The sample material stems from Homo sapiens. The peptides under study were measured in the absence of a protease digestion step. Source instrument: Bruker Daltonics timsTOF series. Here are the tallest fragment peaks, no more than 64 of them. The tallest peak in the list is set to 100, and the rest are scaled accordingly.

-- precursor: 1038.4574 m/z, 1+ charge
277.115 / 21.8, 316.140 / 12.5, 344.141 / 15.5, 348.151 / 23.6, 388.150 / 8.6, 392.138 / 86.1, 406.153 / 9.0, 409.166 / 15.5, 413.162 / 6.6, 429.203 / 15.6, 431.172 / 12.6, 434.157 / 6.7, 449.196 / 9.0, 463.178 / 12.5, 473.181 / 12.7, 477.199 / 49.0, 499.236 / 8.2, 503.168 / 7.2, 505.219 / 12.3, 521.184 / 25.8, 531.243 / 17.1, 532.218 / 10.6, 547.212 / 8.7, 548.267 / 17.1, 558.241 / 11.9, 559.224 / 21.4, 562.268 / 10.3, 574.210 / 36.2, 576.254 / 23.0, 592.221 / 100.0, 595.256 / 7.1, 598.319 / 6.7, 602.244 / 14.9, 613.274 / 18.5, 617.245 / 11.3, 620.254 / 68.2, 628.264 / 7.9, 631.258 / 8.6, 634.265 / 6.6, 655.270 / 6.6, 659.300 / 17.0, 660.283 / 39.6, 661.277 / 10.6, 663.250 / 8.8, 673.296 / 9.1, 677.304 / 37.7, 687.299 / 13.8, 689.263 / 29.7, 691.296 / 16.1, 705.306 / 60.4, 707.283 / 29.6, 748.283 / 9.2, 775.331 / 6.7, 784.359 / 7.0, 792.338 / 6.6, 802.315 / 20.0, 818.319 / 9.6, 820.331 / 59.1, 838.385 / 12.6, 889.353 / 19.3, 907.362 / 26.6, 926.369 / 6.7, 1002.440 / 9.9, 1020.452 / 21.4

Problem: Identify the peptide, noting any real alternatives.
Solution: AEFEDLDSL [confident, 99%]

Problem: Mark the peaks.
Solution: internal DLD 344.141; b3 348.151; internal EFE-18 388.150; internal FED 392.138; internal EFE 406.153; internal DLDS 431.172; a4 449.196; internal EDLD 473.181; b4 477.199; internal FEDL 505.219; internal EFED 521.184; y5 562.268; b5-18 574.210; b5 592.221; y6-18 673.296; a6 677.304; b6-18 687.299; b6 705.306; a7 792.338; b7-18 802.315; b7 820.331; y7 838.385; b8-18 889.353; b8 907.362; parent-18 1020.452

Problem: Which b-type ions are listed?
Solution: b3, b4, b5, b6, b7 and b8.

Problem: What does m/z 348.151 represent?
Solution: The peak at m/z 348.151 is assigned to b3, which represents the first 3 residues (AEF), charge 1+.

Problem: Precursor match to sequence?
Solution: Theory gives m/z 1038.4626; the error is then -5.0 ppm.